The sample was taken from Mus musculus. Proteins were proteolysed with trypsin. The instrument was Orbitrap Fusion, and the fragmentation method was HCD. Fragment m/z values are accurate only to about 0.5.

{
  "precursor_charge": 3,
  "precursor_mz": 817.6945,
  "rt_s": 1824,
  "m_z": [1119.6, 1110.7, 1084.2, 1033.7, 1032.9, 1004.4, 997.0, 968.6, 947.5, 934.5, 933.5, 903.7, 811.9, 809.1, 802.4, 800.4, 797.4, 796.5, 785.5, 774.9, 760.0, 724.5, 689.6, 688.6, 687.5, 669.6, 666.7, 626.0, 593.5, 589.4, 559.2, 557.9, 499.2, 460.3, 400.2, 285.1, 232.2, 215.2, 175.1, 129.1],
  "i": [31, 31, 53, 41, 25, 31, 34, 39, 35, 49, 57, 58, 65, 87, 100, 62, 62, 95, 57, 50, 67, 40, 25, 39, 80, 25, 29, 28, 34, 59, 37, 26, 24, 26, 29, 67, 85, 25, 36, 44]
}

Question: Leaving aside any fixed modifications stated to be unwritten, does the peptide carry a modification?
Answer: Yes. Mods: oxidation on M11.

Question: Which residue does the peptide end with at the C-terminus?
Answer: Arginine, written R.

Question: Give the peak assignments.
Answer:
175.1,y1+
232.2,y2+
460.3,y4+
559.2,y5+
687.5,y7+
802.4,y8+
933.5,y9+
1004.4,y10+
1119.6,y11+
669.6,y13++
1084.2,y20++
285.1,b2+
400.2,b3+
557.9,b9++
593.5,b10++
666.7,b11++
724.5,b12++
760.0,b13++
1110.7,b20++
215.2,y2-NH3+
811.9,prec-H2O+++
688.6,y7+ iso1

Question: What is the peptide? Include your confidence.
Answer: FHDKRDAEDAM[Oxidation]DAMDGAVLDGR, probability 99%

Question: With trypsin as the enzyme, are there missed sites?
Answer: 2 missed, following K4 and R5.